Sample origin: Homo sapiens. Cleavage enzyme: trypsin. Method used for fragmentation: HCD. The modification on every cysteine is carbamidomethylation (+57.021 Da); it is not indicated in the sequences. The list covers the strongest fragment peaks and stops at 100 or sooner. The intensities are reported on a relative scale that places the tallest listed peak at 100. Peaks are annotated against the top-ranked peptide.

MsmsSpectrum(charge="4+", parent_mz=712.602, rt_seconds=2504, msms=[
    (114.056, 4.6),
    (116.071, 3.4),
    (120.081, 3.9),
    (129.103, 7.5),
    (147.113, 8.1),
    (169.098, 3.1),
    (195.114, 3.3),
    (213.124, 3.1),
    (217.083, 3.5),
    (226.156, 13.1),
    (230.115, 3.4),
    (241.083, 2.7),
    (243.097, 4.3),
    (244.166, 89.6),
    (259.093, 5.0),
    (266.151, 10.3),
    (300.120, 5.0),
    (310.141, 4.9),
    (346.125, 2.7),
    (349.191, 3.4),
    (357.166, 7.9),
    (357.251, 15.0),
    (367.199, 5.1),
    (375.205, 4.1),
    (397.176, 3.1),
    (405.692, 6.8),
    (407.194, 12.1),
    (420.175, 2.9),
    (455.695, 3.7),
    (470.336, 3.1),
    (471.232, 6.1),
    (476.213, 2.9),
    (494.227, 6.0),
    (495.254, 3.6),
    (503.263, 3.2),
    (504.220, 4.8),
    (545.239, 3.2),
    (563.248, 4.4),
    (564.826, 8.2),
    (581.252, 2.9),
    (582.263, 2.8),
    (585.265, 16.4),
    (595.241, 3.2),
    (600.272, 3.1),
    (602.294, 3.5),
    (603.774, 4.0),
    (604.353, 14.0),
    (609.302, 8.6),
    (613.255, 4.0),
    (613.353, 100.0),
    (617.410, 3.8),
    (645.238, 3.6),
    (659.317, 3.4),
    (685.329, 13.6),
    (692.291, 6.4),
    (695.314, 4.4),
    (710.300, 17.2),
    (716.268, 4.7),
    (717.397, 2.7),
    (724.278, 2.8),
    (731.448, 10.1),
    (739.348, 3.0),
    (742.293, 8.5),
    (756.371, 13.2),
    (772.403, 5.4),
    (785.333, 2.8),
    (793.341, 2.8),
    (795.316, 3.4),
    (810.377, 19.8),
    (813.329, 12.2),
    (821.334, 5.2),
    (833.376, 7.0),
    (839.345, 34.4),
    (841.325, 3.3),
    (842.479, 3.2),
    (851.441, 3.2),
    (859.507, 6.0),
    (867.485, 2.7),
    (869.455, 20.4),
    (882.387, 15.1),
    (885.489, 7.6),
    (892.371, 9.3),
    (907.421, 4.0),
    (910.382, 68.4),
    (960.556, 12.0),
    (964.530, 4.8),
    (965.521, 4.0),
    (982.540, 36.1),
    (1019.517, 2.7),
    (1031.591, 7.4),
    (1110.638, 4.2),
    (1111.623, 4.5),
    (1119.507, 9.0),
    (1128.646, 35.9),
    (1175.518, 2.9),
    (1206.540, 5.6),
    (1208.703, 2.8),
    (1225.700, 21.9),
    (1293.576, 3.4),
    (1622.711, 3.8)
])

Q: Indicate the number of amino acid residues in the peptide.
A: The peptide has 26 residues.

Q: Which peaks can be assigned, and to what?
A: y1 = 147.113, y2 = 244.166, y3 = 357.251, y4 = 470.336, y5 = 617.410, y6 = 731.448, y7 = 859.507, y8 = 960.556, y9 = 1031.591, y10 = 1128.646, y10++ = 564.826, y11 = 1225.700, y11++ = 613.353, y19++ = 1019.517, b1 = 114.056, b2 = 243.097, b3 = 300.120, b5 = 585.265, b6++ = 357.166, b7 = 810.377, b7++ = 405.692, b8 = 907.421, b10 = 1119.507, b11 = 1206.540, b11++ = 603.774, b12 = 1293.576, b15 = 1622.711, y1-H2O = 129.103, y2-H2O = 226.156, y7-NH3 = 842.479, y10-H2O = 1110.638, y10-NH3 = 1111.623, y11-H2O++ = 604.353, b6-H2O = 695.314, b7-NH3++ = 397.176, b9-NH3++ = 494.227, internal AP = 169.098, internal PP = 195.114, internal SE = 217.083, internal TQ = 230.115, internal EE-H2O = 241.083, internal EE = 259.093, internal APP = 266.151, internal PPD = 310.141, internal SEE = 346.125, internal PPAT = 367.199, internal NFI = 375.205, internal PPPD = 407.194, internal GERQ = 471.232, internal PPATQ = 495.254, internal QNFI = 503.263, internal PPATQN = 609.302, internal PDSSEE = 645.238, internal PATQNF = 659.317, F immonium = 120.081

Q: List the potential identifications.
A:
- [Acetyl]-AEGERQPPPDSSEEAPPATQNFIIPK, 0.99

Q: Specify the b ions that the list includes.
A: b1, b2, b3, b5, b6, b7, b8, b10, b11, b12 and b15.

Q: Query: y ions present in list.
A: y1, y2, y3, y4, y5, y6, y7, y8, y9, y10, y11 and y19.

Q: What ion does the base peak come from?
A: That peak, m/z 613.353, is y11++: the last 11 residues (PPATQNFIIPK), charge 2+.